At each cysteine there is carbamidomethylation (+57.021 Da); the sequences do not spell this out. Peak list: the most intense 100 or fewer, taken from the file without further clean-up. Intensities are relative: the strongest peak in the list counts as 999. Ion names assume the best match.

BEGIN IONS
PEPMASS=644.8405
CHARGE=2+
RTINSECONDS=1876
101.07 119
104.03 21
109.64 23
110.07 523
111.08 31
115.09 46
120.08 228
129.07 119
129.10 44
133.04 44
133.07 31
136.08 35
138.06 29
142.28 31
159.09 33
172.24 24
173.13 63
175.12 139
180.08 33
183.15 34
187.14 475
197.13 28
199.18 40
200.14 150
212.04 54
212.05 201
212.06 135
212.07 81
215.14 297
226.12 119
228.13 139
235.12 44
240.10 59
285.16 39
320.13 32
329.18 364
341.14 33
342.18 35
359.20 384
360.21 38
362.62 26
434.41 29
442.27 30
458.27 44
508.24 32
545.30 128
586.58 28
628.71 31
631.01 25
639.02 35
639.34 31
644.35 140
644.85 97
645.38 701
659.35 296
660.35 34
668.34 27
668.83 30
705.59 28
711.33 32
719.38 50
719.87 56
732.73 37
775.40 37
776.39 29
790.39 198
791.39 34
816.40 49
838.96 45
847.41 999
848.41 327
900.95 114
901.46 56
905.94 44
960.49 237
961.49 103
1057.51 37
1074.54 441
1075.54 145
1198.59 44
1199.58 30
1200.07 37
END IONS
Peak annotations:
y8: 847.41
a2: 187.14
y10: 1074.54
y3: 359.20
b3: 329.18
y8 isotope: 848.41
b2: 215.14
y6: 659.35
y9: 960.49
y7: 790.39
LN-CO internal: 200.14
y10 isotope: 1075.54
LN internal: 228.13
y1: 175.12
y5: 545.30
y9 isotope: 961.49
y4: 458.27
NLG internal: 285.16
y3 isotope: 360.21
y10-NH3: 1057.51
y3-NH3: 342.18
b4: 442.27
b2-H2O: 197.13
Proposed peptide: TLNLGMNSVPSR - 0.99
Formula: C53H93N17O18S; Theoretical neutral mass: 1287.6605 Da; Precursor mass error: +4.6 ppm; Explained intensity: 54%; Cleavages seen: 9 of 11; Protein: Zinc finger protein 334 (ZNF334, Q9HCZ1); Neutral mass: 1287.666 Da

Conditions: The sample comes from Homo sapiens. The sample: strain: U2OS; material: cells; method: Q Exactive HF; fraction: F6. Digested with trypsin. The fragments were produced by HCD.